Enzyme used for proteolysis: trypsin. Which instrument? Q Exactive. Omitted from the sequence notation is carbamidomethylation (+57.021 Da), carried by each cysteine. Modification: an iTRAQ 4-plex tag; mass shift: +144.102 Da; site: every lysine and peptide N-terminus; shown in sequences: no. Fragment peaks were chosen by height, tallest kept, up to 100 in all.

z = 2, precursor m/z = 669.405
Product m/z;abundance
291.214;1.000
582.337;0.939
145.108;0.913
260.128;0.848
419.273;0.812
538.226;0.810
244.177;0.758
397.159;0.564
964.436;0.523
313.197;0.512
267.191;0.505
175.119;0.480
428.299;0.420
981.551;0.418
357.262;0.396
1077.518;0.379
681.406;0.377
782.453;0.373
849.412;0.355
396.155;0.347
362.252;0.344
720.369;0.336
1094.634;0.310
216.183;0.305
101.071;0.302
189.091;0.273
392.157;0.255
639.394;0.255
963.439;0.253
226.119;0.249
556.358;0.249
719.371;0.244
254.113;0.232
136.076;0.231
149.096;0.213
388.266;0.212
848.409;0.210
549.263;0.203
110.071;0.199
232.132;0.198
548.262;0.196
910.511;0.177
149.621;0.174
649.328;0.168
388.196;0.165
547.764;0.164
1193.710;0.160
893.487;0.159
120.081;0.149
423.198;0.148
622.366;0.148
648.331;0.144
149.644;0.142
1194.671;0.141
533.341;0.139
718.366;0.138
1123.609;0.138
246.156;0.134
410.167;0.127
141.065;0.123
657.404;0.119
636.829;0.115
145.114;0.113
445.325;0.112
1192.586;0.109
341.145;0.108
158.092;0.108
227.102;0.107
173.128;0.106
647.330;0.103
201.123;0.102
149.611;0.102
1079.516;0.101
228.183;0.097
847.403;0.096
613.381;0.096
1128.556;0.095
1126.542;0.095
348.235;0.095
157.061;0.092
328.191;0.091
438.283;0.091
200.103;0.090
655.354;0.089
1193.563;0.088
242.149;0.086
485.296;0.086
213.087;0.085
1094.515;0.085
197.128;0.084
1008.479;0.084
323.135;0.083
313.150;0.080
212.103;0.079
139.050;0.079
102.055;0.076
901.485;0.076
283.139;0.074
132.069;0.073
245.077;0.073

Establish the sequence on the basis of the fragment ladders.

The precursor's neutral mass is 1336.795 Da, given m/z 669.405 and charge 2+.

y ions: C-terminus first, starting mass water plus a proton (19.018):
y1 291.214: +272.196 = K(+144.10)
y2 362.252: +71.038 = A
y3 419.273: +57.021 = G
y4 582.337: +163.064 = Y
y5 681.406: +99.069 = V
y6 782.453: +101.047 = T
y7 910.511: +128.058 = Q
y8 981.551: +71.040 = A
y9 1094.634: +113.083 = L/I
Last y -> MH+ (whole peptide): 243.17 = V with the terminal +144.10

Beginning at a proton (1.007), read the b ions from the N-terminus:
b1 244.177: +243.170 = V with the terminal +144.10
b2 357.262: +113.085 = L/I
b3 428.299: +71.037 = A
b4 556.358: +128.059 = Q
b5 657.404: +101.046 = T

For the matched peptide, VIAQTVYGAK, the calculated mass is 1336.796 Da. The mass differences alone cannot distinguish L from I.

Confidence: 0.99
Fragment assignments:
- y1, 291.214
- y2, 362.252
- y3, 419.273
- y4, 582.337
- y5, 681.406
- y6, 782.453
- y7, 910.511
- y8, 981.551
- y9, 1094.634
- b1, 244.177
- b2, 357.262
- b3, 428.299
- b4, 556.358
- b5, 657.404
- y7-NH3, 893.487
- b5-H2O, 639.394
- a1, 216.183
- imm. Q, 101.071
- imm. Y, 136.076
- whole tag, 145.108